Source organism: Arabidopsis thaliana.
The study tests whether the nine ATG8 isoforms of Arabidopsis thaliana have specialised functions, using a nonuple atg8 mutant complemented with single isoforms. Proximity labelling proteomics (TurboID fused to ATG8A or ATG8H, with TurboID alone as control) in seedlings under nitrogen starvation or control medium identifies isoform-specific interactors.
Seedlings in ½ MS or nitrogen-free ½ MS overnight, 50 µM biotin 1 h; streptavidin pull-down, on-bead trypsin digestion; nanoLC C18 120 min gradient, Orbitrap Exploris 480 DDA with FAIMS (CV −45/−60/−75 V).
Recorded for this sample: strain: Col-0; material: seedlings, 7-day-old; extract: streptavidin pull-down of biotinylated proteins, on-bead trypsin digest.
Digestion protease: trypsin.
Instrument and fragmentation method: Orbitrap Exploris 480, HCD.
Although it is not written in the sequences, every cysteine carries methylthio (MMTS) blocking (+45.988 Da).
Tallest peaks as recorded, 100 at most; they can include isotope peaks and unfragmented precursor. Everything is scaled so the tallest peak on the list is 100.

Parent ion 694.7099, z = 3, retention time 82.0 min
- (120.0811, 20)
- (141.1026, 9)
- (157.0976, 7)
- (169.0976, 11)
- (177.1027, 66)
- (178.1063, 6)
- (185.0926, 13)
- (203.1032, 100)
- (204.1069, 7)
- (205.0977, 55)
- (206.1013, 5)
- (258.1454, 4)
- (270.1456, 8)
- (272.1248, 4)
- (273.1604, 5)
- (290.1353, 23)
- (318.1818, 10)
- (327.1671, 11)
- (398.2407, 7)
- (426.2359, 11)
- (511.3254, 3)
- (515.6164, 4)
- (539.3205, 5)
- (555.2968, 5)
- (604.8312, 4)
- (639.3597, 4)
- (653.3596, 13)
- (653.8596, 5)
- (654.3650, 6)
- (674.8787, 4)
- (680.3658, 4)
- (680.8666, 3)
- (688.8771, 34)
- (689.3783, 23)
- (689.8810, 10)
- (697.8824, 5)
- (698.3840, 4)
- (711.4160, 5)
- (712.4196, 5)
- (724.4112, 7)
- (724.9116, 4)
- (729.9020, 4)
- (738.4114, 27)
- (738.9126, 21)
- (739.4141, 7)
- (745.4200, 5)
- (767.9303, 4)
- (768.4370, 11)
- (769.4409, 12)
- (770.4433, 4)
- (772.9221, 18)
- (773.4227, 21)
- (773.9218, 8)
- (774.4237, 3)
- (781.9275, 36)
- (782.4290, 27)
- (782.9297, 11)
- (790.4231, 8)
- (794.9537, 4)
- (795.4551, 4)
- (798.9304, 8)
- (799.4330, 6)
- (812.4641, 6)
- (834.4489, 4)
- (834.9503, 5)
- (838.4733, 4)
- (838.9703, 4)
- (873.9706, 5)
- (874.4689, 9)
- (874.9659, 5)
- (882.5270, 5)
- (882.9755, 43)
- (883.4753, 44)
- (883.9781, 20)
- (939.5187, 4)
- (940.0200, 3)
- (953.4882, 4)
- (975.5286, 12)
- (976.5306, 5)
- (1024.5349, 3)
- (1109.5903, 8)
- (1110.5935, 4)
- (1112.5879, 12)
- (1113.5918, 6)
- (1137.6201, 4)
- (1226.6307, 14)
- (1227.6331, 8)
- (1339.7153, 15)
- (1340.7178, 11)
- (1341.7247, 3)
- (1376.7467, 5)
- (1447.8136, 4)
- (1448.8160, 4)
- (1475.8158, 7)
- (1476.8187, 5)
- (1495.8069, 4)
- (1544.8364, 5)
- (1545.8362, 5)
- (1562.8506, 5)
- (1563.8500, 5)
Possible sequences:
  GFLPATGVLNHYRPVAVSPS, very high
Modified residues: none
Chemical formula: C96H148N26O26
Calculated mass: 2081.1058 Da
Explained intensity: 57%
Measured neutral mass: 2081.108 Da
Residues the ladder does not order: G1-F2, G7-V8, R13-V17, P19-S20
Fragment assignments: {"120.0811": "F immonium", "141.1026": "PA-CO internal", "157.0976": "GV internal", "169.0976": "PA internal", "177.1027": "a2", "178.1063": "a2 M+1", "185.0926": "y2-H2O", "203.1032": "y2", "204.1069": "y2 M+1", "205.0977": "b2", "206.1013": "b2 M+1", "258.1454": "TGV internal", "270.1456": "PAT internal", "272.1248": "y3-H2O", "290.1353": "y3", "318.1818": "b3", "327.1671": "PATG internal", "426.2359": "PATGV internal", "539.3205": "PATGVL internal", "790.4231": "y15-NH3²⁺", "798.9304": "y15²⁺", "799.4330": "y15²⁺ M+1", "812.4641": "y8", "834.4489": "y16²⁺", "834.9503": "y16²⁺ M+1", "873.9706": "y17-H2O²⁺", "874.4689": "y17-NH3²⁺", "874.9659": "y17-NH3²⁺ M+1", "882.9755": "y17²⁺", "883.4753": "y17²⁺ M+1", "883.9781": "y17²⁺ M+2", "939.5187": "y18²⁺", "940.0200": "y18²⁺ M+1", "975.5286": "y9", "976.5306": "y9 M+1", "1112.5879": "y10", "1113.5918": "y10 M+1", "1226.6307": "y11", "1227.6331": "y11 M+1", "1339.7153": "y12", "1340.7178": "y12 M+1", "1341.7247": "y12 M+2", "1495.8069": "y14"}